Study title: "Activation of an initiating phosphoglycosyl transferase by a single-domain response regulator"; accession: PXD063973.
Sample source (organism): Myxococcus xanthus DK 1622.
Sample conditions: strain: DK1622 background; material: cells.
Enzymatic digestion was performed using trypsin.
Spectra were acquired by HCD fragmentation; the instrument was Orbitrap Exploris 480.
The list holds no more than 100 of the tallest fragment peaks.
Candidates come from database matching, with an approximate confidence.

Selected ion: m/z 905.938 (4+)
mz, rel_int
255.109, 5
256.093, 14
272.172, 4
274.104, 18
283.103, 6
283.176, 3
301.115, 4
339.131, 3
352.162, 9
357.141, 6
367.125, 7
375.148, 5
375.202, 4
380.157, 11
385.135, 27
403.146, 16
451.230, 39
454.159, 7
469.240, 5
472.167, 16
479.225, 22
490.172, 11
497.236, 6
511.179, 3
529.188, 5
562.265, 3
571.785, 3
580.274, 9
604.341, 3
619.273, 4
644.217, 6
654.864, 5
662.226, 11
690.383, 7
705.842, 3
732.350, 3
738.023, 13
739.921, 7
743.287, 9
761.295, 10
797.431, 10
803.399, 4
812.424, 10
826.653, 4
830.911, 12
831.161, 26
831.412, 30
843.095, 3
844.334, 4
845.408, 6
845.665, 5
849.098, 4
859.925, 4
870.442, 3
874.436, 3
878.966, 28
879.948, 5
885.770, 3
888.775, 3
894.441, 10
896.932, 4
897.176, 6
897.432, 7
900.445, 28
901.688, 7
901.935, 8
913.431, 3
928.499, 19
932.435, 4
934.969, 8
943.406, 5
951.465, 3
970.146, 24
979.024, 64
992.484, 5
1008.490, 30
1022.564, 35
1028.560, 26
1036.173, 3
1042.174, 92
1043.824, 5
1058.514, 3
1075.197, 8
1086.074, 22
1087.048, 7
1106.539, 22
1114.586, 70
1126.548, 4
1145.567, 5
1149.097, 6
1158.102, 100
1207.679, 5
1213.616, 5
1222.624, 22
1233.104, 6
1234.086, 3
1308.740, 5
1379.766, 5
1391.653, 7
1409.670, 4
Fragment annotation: {"256.093": "TDG-H2O internal", "274.104": "TDG internal", "283.103": "b(4)-H2O", "301.115": "b(4)", "375.202": "y(3)", "380.157": "b(5)-H2O", "403.146": "TDGE internal", "469.240": "a(6)", "479.225": "b(6)-H2O", "497.236": "b(6)", "571.785": "y(10)^2", "580.274": "b(7)-H2O", "619.273": "y(5)", "732.350": "y(6)", "738.023": "y(20)^3", "803.399": "y(7)", "870.442": "y(16)^2", "874.436": "y(24)^3", "901.688": "p-NH3^4", "901.935": "p-NH3^4 M+1", "932.435": "y(8)", "934.969": "y(17)^2", "970.146": "y(27)^3", "992.484": "y(18)^2", "1008.490": "y(28)^3", "1042.174": "y(29)^3", "1075.197": "y(30)^3", "1106.539": "y(20)^2", "1126.548": "y(32)^3", "1145.567": "y(33)^3", "1233.104": "y(23)^2", "1391.653": "b(15)-H2O", "1409.670": "b(15)"}
Proposed sequence: EGGGPVTDGETRPGVPMDESTRPGVPIEALEDEAR - 99%
Modifications: none | Share of listed intensity explained: 31% | Bonds covered: 19 of 34 | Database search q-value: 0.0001 | Observed mass: 3619.723 Da